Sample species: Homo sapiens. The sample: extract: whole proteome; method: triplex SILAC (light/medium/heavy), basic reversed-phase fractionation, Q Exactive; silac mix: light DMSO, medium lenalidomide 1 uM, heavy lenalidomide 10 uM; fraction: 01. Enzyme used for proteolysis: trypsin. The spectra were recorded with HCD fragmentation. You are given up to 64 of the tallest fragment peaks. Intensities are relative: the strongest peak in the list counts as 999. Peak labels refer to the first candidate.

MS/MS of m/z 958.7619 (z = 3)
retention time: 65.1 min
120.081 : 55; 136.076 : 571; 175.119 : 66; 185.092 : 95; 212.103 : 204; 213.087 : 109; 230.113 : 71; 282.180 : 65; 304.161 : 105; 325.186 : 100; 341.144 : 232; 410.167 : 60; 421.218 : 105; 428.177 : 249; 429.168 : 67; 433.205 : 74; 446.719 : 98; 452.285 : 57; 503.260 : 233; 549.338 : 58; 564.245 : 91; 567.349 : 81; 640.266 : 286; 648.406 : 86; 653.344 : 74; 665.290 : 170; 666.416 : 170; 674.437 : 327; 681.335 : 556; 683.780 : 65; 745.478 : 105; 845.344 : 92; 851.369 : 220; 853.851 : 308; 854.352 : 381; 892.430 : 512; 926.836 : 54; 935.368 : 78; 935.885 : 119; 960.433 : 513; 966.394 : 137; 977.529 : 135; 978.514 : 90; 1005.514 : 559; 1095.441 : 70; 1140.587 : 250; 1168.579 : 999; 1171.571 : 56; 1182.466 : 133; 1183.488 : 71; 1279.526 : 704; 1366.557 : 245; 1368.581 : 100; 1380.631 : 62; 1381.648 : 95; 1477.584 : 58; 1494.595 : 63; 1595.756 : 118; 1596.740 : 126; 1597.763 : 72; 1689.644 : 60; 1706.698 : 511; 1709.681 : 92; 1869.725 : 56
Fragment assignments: 136.076 (Y immonium) | 175.119 (y1+) | 185.092 (internal-SP) | 212.103 (internal-PN) | 213.087 (internal-PD) | 304.161 (y2+) | 325.186 (internal-PNL) | 341.144 (internal-PDQ) | 421.218 (b3+) | 428.177 (internal-PDQS) | 433.205 (y3+) | 446.719 (b7++) | 503.260 (b8++) | 564.245 (y4+) | 640.266 (y10++) | 653.344 (a5+) | 665.290 (y5+) | 681.335 (b5+) | 683.780 (y11++) | 845.344 (y14-NH3++) | 851.369 (y6+) | 853.851 (y14++) | 854.352 (y14++ isotope) | 892.430 (b7+) | 966.394 (y7+) | 1005.514 (b8+) | 1095.441 (y8+) | 1140.587 (a9+) | 1168.579 (b9+) | 1182.466 (y9+) | 1279.526 (y10+) | 1366.557 (y11+) | 1477.584 (y12-NH3+) | 1595.756 (b13+) | 1706.698 (y14+)
Candidate peptides:
#1 RYTPYPNLYPDQSPSEDWTMEER	very high
Modified residues: none
Error: +1.3 ppm
Backbone bonds with an ion: 16 of 22
Protein match: H(+)/Cl(-) exchange transporter 6 (CLCN6, P51797)
Position in protein: 713-735
Organism: Homo sapiens
Order not shown by the fragments: R1-T3, P4-Y5, P6-N7, P10-Q12